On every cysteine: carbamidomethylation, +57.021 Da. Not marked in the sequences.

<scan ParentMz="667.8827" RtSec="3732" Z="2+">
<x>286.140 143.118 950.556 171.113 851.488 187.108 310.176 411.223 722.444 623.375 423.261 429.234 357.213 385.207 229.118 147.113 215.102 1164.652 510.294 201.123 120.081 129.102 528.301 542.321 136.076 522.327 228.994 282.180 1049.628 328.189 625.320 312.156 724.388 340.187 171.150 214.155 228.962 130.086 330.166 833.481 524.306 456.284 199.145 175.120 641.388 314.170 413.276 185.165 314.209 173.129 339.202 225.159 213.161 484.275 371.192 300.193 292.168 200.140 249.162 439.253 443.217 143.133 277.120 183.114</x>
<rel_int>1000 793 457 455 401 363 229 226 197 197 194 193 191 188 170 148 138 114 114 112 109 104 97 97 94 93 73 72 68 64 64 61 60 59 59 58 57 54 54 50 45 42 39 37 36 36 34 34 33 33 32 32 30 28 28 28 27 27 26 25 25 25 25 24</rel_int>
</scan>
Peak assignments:
- y1-H2O, 129.10
- y1-NH3, 130.09
- immonium Y, 136.08
- a2, 143.12
- y1, 147.11
- b2, 171.11
- internal VV-CO, 171.15
- internal VT-CO, 173.13
- internal VT-H2O, 183.11
- internal VI-CO, 185.17
- internal DV-CO, 187.11
- internal VV, 199.15
- internal VT, 201.12
- internal VI, 213.16
- internal DV, 215.10
- internal LD, 229.12
- internal VTV-H2O, 282.18
- b3, 286.14
- y2-H2O, 292.17
- internal VTV, 300.19
- y2, 310.18
- internal EVT-H2O, 312.16
- internal DVV, 314.17
- internal TVI, 314.21
- internal LDV, 328.19
- internal EVT, 330.17
- a4, 357.21
- b4, 385.21
- internal VTVI, 413.28
- y3, 423.26
- internal VEVT, 429.23
- a5, 456.28
- b5, 484.28
- y4, 522.33
- y5, 623.38
- y6, 722.44
- y7-H2O, 833.48
- y7, 851.49
- y8, 950.56
- y9, 1049.63
- y10, 1164.65
Leading candidate: GLDVVEVTVIYK (confidence 99%)
Modifications: none | Theoretical neutral mass: 1333.7493 Da | Share of listed intensity explained: 83% | Bonds covered: 10 of 11 | Order taken from the database: G1-L2

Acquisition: Recorded for this sample: organism: Metallosphaera javensis; material: whole cells; treatment: none (host monoculture). Proteins were cut into peptides with trypsin. MS/MS on Orbitrap Exploris 480, fragmentation by HCD.